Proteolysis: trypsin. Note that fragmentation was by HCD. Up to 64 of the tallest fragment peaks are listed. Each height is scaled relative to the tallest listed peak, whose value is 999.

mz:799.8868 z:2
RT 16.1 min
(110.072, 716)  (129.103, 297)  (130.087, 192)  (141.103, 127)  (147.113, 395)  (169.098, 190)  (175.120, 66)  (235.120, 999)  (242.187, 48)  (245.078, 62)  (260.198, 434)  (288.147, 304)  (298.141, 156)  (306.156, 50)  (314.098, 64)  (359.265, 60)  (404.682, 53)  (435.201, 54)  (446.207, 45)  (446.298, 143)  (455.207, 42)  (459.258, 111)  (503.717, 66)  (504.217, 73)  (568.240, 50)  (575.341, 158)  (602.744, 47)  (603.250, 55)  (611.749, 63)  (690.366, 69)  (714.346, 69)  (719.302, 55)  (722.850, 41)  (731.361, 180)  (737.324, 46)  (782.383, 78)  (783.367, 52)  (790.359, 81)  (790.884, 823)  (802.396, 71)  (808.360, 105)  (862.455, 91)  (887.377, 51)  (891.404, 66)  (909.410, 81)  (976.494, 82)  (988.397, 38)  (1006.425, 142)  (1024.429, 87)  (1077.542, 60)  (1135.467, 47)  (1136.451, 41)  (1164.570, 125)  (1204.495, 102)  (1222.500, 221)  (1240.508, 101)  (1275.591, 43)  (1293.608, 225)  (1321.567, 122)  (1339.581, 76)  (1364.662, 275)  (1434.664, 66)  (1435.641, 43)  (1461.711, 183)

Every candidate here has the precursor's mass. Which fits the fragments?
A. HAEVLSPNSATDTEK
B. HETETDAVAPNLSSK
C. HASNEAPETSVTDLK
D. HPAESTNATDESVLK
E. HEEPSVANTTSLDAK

Best fit: D
Match counts for b and y ions: 3 for A, 3 for B, 7 for C, 25 for D and 3 for E.

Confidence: 0.99
Peak labels:
110.072	imm H
129.103	y1-H2O
130.087	y1-NH3
141.103	int(PA-CO)
147.113	y1
169.098	int(PA)
235.120	b2
242.187	y2-H2O
245.078	int(DE)
260.198	y2
288.147	b3-H2O
298.141	int(PAE)
306.156	b3
359.265	y3
404.682	b8(2+)
435.201	b4
446.207	b9-H2O(2+)
446.298	y4
455.207	b9(2+)
503.717	b10-H2O(2+)
504.217	b5-H2O
568.240	b11-H2O(2+)
575.341	y5
611.749	b12-H2O(2+)
690.366	y6
722.850	y14-NH3(2+)
731.361	y14(2+)
737.324	b7
790.359	b8-H2O
790.884	prec-H2O(2+)
808.360	b8
862.455	y8
891.404	b9-H2O
909.410	b9
976.494	y9
1006.425	b10-H2O
1024.429	b10
1077.542	y10
1135.467	b11-H2O
1136.451	b11-NH3
1164.570	y11
1222.500	b12-H2O
1240.508	b12
1293.608	y12
1321.567	b13-H2O
1339.581	b13
1364.662	y13
1434.664	b14-H2O
1435.641	b14-NH3
1461.711	y14